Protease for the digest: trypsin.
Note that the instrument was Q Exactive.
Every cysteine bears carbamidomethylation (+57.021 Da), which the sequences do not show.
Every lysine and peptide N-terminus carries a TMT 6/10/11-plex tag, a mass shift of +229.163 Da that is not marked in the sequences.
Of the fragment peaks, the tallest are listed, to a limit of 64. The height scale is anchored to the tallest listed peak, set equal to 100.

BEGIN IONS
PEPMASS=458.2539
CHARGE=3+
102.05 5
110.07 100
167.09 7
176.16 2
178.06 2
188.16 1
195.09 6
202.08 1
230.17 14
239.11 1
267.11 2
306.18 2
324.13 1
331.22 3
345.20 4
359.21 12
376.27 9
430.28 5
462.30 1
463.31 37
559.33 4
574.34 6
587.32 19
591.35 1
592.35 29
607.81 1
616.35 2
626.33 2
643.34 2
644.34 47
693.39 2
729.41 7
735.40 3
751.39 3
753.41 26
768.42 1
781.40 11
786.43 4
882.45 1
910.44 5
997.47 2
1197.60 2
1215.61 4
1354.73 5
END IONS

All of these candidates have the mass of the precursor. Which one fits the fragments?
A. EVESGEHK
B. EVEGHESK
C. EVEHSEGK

It's B: EVEGHESK. The b and y ions that match come to 5 for A, 11 for B and 5 for C.

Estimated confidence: 99%
Peaks accounted for: 110.07 = immonium H, 644.34 = b4, 463.31 = y2, 592.35 = y3, 753.41 = a5, 587.32 = b3, 230.17 = tag ion, 359.21 = b1, 781.40 = b5, 376.27 = y1, 167.09 = int(GH-CO), 729.41 = y4, 195.09 = int(GH), 574.34 = y3-H2O, 102.05 = immonium E, 430.28 = a2, 910.44 = b6, 559.33 = a3, 786.43 = y5, 331.22 = a1, 267.11 = int(HE), 616.35 = a4, 626.33 = b4-H2O, 997.47 = b7, 324.13 = int(EGH), 239.11 = int(HE-CO), 768.42 = y5-H2O, 882.45 = a6